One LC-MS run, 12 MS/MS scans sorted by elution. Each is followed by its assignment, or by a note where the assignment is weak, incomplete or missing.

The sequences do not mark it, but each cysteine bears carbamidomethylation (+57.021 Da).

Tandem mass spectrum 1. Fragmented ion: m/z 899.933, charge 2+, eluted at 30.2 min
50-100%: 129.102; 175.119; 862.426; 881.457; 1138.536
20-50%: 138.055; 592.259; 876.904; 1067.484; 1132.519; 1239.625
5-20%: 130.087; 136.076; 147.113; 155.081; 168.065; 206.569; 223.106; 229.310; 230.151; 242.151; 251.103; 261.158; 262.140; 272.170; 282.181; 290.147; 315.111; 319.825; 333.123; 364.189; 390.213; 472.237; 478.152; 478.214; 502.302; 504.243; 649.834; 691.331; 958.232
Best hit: KTCTAVAFTQVNSEDK (secure, 99%)
Elemental formula: C75H123N21O28S
Calculated monoisotopic mass: 1797.8567 Da
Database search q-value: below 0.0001
Measured neutral mass: 1797.851 Da
Fragment matches: {"1138.536": "y10", "129.102": "y1-18", "592.259": "y5", "691.331": "y6", "333.123": "int. CTA", "478.214": "y4", "262.140": "y2", "242.151": "int. AVA", "147.113": "y1", "130.087": "y1-17", "230.151": "b2", "315.111": "int. CTA-18"}

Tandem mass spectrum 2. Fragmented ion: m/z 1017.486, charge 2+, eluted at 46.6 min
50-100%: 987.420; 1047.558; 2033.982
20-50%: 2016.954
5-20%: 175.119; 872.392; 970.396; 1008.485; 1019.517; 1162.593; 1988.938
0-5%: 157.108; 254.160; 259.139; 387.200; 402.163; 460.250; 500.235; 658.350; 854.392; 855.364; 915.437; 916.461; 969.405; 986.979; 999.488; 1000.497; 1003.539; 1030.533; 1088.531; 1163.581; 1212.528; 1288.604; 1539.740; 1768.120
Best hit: RPTEICDDPQFITGGATR (probable, 90%)
Elemental formula: C85H136N26O30S
Calculated monoisotopic mass: 2032.9636 Da
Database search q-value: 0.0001
Measured neutral mass: 2032.957 Da
Fragment matches: {"2033.982": "parent", "1047.558": "y10", "987.420": "b8", "872.392": "b7", "970.396": "b8-17", "1162.593": "y11", "175.119": "y1", "1008.485": "parent-18^2", "969.405": "b8-18", "658.350": "y7-17", "855.364": "b7-17", "1030.533": "y10-17", "157.108": "y1-18", "254.160": "b2", "259.139": "y2-17", "854.392": "b7-18", "1212.528": "b10", "387.200": "y4-17"}

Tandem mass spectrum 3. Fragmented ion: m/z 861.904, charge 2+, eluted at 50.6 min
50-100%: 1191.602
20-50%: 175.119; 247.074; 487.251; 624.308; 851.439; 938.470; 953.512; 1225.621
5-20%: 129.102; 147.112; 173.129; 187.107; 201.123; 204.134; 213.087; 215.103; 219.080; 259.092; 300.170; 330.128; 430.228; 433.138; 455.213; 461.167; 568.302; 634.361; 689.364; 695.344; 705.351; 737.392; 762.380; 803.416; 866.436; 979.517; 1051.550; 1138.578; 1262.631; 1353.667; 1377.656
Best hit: MDVDAPDIEIHGPEGK (secure, 99%)
Elemental formula: C73H115N19O27S
Calculated monoisotopic mass: 1721.7931 Da
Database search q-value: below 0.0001
Measured neutral mass: 1721.793 Da
Fragment matches: {"1191.602": "y11", "624.308": "y6", "247.074": "b2", "487.251": "y5", "979.517": "y9", "737.392": "y7", "1377.656": "y13", "215.103": "int. DV", "129.102": "y1-18", "213.087": "int. PD", "461.167": "b4", "330.128": "int. DVD", "1262.631": "y12", "455.213": "int. PDIE", "705.351": "int. PDIEIH", "866.436": "y8", "147.112": "y1", "430.228": "y4", "204.134": "y2", "219.080": "a2", "187.107": "y2-17"}

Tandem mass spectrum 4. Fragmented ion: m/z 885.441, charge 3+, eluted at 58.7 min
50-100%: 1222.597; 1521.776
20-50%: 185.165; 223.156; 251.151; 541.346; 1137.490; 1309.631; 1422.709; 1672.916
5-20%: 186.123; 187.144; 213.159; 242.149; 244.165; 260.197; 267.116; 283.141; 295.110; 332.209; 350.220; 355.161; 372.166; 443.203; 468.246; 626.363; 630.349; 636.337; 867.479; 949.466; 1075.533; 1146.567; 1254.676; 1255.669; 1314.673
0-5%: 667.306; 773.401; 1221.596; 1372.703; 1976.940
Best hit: LVSGIAHPGPAAGMYETTQHFNDIK (probable, 90%)
Elemental formula: C118H180N32O36S
Calculated monoisotopic mass: 2653.2959 Da
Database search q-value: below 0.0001
Measured neutral mass: 2653.301 Da
Fragment matches: {"1422.709": "b15", "185.165": "a2", "260.197": "y2", "636.337": "y5", "213.159": "b2", "1221.596": "y23^2", "773.401": "y6", "1976.940": "y18"}

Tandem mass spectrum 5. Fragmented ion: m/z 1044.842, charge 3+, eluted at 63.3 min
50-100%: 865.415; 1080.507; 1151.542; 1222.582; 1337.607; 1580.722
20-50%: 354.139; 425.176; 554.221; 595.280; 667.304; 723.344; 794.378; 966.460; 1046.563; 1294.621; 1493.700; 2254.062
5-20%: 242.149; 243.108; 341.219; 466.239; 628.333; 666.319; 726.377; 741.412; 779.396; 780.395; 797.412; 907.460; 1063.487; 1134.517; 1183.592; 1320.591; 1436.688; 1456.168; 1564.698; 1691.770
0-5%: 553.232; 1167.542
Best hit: QGGQAELLQKEELQSGVDAANTAAQEYQR (secure, 99%)
Elemental formula: C130H210N40O50
Calculated monoisotopic mass: 3131.5119 Da
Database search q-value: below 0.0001
Measured neutral mass: 3131.504 Da
Fragment matches: {"1337.607": "y12", "1151.542": "y10", "1080.507": "y9", "1222.582": "y11", "1580.722": "y15", "865.415": "y7", "794.378": "y6", "966.460": "y8", "1493.700": "y14", "554.221": "b6-17", "1294.621": "b12-17", "723.344": "y5", "667.304": "b7-17", "425.176": "b5-17", "354.139": "b4-17", "595.280": "y4", "1320.591": "y12-17", "1063.487": "y9-17", "466.239": "y3", "907.460": "b9-18", "780.395": "b8-17", "243.108": "b3", "666.319": "b7-18", "1436.688": "y13", "242.149": "int. LQ", "1691.770": "y16-17", "797.412": "b8", "779.396": "b8-18", "1134.517": "y10-17", "553.232": "b6-18"}

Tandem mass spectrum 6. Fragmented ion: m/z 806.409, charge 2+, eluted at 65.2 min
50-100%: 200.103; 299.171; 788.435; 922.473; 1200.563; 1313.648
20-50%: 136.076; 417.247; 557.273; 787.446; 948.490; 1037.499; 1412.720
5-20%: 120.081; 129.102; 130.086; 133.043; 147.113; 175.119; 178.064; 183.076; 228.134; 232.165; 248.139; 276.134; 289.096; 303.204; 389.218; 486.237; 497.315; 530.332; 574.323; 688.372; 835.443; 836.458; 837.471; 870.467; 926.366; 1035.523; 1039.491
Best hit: AQVIYDSFNLASAGR (secure, 99%)
Elemental formula: C71H110N20O23
Calculated monoisotopic mass: 1610.8053 Da
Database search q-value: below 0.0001
Measured neutral mass: 1610.803 Da
Fragment matches: {"1200.563": "y11", "200.103": "b2", "922.473": "y9", "1313.648": "y12", "299.171": "b3", "1037.499": "y10", "1412.720": "y13", "136.076": "immonium Y", "183.076": "b2-17", "175.119": "y1", "120.081": "immonium F", "228.134": "int. QV", "688.372": "y7", "835.443": "y8"}

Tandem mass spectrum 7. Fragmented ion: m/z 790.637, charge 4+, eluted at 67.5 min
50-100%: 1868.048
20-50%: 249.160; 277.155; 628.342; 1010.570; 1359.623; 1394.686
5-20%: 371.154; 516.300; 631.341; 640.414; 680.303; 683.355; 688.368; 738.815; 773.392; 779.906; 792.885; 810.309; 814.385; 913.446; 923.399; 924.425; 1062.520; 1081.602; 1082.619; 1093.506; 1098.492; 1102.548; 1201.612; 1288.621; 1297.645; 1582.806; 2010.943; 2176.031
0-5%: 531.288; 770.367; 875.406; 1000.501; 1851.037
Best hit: YLVVVTDGHPLEGYKEPCGGLEDAVNEAK (uncertain, 60%); alternatively something else (uncertain, 40%)
Measured neutral mass: 3158.519 Da
Fragment matches: {"249.160": "a2", "277.155": "b2", "1359.623": "y13", "2176.031": "y20", "1102.548": "y11", "680.303": "y13^2", "631.341": "y6", "688.368": "int. PLEGYK", "875.406": "y8"}

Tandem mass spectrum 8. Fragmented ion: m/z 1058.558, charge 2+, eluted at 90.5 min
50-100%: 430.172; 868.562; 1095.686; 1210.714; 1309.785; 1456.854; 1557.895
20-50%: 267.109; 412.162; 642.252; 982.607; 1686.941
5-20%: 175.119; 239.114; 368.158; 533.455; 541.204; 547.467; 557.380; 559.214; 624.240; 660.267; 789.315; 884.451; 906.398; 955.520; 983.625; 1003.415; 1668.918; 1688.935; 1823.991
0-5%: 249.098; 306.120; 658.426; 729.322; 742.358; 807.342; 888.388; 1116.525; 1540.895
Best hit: EYHETFVDINPLTGVILR (secure, 99%)
Elemental formula: C97H150N24O29
Calculated monoisotopic mass: 2115.1001 Da
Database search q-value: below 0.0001
Measured neutral mass: 2115.101 Da
Fragment matches: {"1557.895": "y14", "1210.714": "y11", "1095.686": "y10", "1309.785": "y12", "1456.854": "y13", "868.562": "y8", "430.172": "b3", "412.162": "b3-18", "982.607": "y9", "642.252": "b5-18", "267.109": "int. HE", "1686.941": "y15", "559.214": "b4", "789.315": "b6-18", "175.119": "y1", "541.204": "b4-18", "660.267": "b5", "1003.415": "b8-18", "1668.918": "y15-18", "557.380": "y5", "368.158": "int. HET", "906.398": "b7", "239.114": "int. HE-28", "1823.991": "y16", "658.426": "y6", "807.342": "b6", "888.388": "b7-18", "249.098": "int. HE-18"}

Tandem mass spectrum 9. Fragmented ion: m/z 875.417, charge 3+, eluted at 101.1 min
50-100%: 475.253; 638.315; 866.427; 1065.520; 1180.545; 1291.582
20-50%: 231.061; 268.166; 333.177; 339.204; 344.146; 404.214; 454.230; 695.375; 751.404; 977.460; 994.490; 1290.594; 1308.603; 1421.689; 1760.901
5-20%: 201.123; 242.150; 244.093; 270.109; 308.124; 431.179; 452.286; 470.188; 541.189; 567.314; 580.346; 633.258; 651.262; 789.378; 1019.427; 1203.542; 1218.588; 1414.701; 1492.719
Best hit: DDLSGYVDPGLALQDAQDLYAAGEK (secure, 99%)
Elemental formula: C114H174N28O43
Calculated monoisotopic mass: 2623.2290 Da
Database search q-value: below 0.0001
Measured neutral mass: 2623.229 Da
Fragment matches: {"1180.545": "y11", "1065.520": "y10", "475.253": "y5", "866.427": "y8", "638.315": "y6", "1291.582": "y12-17", "404.214": "y4", "333.177": "y3", "751.404": "y7", "1308.603": "y12", "339.204": "int. PGLA", "1421.689": "y13", "994.490": "y9", "268.166": "int. PGL", "1290.594": "y12-18", "231.061": "b2", "344.146": "b3", "977.460": "y9-17", "1492.719": "y14", "270.109": "int. DPG", "244.093": "int. QD", "651.262": "b6", "452.286": "int. PGLAL", "1019.427": "b10", "201.123": "int. LS", "431.179": "b4", "580.346": "int. PGLALQ", "308.124": "int. SGY", "242.150": "int. LQ", "633.258": "b6-18", "1203.542": "b12", "470.188": "b5-18"}

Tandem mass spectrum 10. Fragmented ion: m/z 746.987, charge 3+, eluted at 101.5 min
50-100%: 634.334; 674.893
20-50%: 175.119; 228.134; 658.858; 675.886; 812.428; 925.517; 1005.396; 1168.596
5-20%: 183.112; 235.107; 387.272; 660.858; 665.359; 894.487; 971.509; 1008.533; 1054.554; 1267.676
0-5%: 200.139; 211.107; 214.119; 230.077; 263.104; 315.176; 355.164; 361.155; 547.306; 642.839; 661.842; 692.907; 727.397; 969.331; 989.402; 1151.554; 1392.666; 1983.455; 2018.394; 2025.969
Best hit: YSDEGGNMDFDNFISCLVR (probable, 90%)
Elemental formula: C95H139N25O34S2
Calculated monoisotopic mass: 2237.9358 Da
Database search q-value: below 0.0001
Measured neutral mass: 2237.939 Da
Fragment matches: {"634.334": "y5", "175.119": "y1", "387.272": "y3", "1008.533": "y8", "894.487": "y7", "969.331": "b9", "361.155": "int. ISC", "547.306": "y4"}
Apparently also in the isolation window: INVNEIFYDLVR, charge 2, m/z 747.90; its peaks: b2 228.134, y5 665.359, y6 812.428, y7 925.517, y8 1054.554, y9 1168.596, y10 1267.676

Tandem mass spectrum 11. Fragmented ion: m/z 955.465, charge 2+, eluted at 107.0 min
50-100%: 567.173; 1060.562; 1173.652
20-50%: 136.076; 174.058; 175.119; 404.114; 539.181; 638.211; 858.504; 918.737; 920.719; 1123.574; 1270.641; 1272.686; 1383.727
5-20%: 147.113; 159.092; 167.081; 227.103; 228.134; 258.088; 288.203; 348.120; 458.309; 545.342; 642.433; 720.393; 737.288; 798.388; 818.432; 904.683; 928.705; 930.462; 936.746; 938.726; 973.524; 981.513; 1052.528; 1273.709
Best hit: (ac)-MDDYAVLSDSELAAVLR (secure, 99%)
Elemental formula: C82H132N20O30S
Calculated monoisotopic mass: 1908.9139 Da
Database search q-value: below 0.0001
Measured neutral mass: 1908.915 Da
Fragment matches: {"1173.652": "y11", "1060.562": "y10", "567.173": "b4", "404.114": "b3", "858.504": "y8", "638.211": "b5", "174.058": "b1", "175.119": "y1", "136.076": "immonium Y", "539.181": "a4", "973.524": "y9", "288.203": "y2", "642.433": "y6", "737.288": "b6", "458.309": "y4"}

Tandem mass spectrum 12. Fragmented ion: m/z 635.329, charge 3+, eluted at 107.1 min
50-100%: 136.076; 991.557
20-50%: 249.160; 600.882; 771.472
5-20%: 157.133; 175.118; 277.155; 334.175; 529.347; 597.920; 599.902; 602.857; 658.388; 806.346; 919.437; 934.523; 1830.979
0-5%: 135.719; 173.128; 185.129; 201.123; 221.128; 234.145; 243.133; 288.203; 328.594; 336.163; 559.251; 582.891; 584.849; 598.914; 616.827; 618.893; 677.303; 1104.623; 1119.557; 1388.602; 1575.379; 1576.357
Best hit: AIVDCIISIIEENAESK (probable, 90%)
Elemental formula: C81H138N20O30S
Calculated monoisotopic mass: 1902.9608 Da
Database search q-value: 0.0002
Measured neutral mass: 1902.965 Da
Fragment matches: {"806.346": "y7", "919.437": "y8", "157.133": "a2", "677.303": "y6", "1119.557": "y10", "185.129": "b2", "234.145": "y2", "559.251": "b5", "616.827": "y11^2"}
Apparently also in the isolation window: YLGYLEQLLR, charge 2, m/z 634.36; its peaks: y1 175.118, b2 277.155, y2 288.203, b3 334.175, y4 529.347, y5 658.388, y6 771.472, y8 991.557

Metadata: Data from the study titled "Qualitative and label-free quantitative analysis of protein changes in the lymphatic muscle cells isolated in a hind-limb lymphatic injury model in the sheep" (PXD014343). Organism of origin: Ovis aries. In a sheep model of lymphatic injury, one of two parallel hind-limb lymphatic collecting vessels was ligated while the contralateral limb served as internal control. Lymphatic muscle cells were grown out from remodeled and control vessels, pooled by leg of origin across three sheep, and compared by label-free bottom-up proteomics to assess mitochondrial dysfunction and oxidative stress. Recorded for this sample: material: primary lymphatic muscle cells (cultured); medium: DMEM high glucose with 10% fetal bovine serum; pooling: cells pooled from three sheep by leg of origin. Protease: trypsin. Spectra from Q Exactive.